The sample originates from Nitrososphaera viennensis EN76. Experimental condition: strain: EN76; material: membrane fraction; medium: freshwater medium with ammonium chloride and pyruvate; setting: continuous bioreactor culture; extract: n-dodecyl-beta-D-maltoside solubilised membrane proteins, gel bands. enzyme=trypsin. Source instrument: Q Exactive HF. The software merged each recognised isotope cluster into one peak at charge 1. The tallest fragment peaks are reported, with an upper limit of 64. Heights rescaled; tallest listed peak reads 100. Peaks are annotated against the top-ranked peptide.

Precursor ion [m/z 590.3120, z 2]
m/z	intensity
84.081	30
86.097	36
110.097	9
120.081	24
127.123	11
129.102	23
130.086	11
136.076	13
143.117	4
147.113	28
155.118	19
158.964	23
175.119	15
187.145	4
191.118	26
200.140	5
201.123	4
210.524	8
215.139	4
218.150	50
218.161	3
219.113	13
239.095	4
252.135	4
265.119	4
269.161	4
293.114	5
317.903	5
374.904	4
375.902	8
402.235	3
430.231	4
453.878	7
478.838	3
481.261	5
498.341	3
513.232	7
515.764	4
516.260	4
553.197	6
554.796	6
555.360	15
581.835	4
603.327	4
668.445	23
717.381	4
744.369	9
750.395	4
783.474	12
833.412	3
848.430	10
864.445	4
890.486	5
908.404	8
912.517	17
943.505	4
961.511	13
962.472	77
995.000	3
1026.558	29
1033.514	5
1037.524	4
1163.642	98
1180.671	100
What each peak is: 147.113 [y1]; 218.150 [y2]; 430.231 [y4]; 848.430 [y7]; 961.511 [y8]; 481.261 [y8^2]; 554.796 [y9^2]; 219.113 [b2]; 603.327 [b5]; 750.395 [b6]; 962.472 [b8]; 1033.514 [b9]; 129.102 [y1-18]; 130.086 [y1-17]; 200.140 [y2-18]; 201.123 [y2-17]; 943.505 [y8-18]; 191.118 [a2]; 516.260 [internal-DRFP]; 84.081 [immonium K-17]; 86.097 [immonium L/I]; 120.081 [immonium F]
Rank 1: AFLDRFPDAK, probability 99%
Chemical formula: C55H82N14O15 | Error: +0.9 ppm | Share of listed intensity explained: 42% | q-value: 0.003 | Source protein: Uncharacterized protein (NVIE_025550, A0A060HNW4) | Protein's organism: Nitrososphaera viennensis